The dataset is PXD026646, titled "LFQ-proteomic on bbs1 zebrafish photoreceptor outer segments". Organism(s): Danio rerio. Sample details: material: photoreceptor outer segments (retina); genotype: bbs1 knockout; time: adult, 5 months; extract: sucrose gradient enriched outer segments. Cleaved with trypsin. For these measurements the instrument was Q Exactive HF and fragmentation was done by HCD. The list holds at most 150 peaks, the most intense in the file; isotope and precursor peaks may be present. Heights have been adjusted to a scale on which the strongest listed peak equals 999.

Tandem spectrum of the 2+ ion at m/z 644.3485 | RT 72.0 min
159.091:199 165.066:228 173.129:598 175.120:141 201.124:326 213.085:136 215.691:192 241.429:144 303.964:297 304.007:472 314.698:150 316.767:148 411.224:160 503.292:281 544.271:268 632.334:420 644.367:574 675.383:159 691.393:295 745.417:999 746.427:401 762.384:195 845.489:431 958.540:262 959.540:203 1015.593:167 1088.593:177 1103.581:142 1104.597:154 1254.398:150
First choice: SLENVLEINTR, very high
Mods: none; Molecular formula: C54H94N16O20; Error: -0.5 ppm; Matched intensity: 43%; Backbone bonds with an ion: 6 of 10; Species: Danio rerio; Residues the ladder does not order: S1-L2, N4-V5, I8-T10
Ion assignments: 173.129 [a2], 175.120 [y1], 201.124 [b2], 503.292 [y4], 632.334 [y5], 745.417 [y6], 746.427 [y6 iso1], 958.540 [y8], 959.540 [y8 iso1]